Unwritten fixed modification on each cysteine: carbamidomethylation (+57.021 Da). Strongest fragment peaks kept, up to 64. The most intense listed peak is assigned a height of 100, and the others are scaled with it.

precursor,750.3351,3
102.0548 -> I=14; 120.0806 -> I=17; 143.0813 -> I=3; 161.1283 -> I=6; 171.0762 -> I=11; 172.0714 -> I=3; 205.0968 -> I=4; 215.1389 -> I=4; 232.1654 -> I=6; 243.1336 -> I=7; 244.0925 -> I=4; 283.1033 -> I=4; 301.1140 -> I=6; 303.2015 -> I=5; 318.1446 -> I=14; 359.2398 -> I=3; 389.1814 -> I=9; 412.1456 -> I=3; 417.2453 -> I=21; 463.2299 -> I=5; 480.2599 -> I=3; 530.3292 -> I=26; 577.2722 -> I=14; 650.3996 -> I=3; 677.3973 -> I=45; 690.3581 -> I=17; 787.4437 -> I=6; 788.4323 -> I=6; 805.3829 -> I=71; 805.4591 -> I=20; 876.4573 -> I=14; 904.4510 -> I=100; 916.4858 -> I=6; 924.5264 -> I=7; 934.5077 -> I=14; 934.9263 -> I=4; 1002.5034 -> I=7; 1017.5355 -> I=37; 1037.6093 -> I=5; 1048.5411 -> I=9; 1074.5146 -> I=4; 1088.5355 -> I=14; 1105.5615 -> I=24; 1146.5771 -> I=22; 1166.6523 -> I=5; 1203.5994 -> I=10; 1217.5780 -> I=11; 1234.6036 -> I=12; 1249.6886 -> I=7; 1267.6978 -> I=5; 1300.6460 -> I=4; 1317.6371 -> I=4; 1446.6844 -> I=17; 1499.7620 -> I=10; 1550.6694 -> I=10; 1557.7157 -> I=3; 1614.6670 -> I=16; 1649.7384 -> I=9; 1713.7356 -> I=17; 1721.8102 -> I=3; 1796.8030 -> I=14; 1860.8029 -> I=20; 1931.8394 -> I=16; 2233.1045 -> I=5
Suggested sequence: [Delta:H(2)C(2)]-SGFAFVYM[Oxidation]DDERDAEDAIR
Probability: 0.30
Could also be: other - 0.70
Labelled peaks:
y3+	359.24
y9+	1074.51
y13+	1614.67
y14+	1713.74
y15+	1860.80
y16+	1931.84
b2+	171.08
b3+	318.14
b4+	389.18
y13-CH4SO+	1550.67
y14-CH4SO+	1649.74
y15-CH4SO+	1796.80
a2+	143.08
immonium E	102.05
immonium F	120.08

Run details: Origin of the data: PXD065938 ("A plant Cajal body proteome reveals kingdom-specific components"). Material from Nicotiana benthamiana was analysed. Sample conditions: material: leaf nuclear fractions and isolated Cajal bodies; extract: fluorescence-activated sorted nuclei and particles, crosslink reversed; method: label-free, Orbitrap Exploris 480, top20 HCD; pooled peak list. The proteins had been digested by trypsin. Peaks come from MaxQuant's processed lists, in which most multiply charged fragments are given as 1+.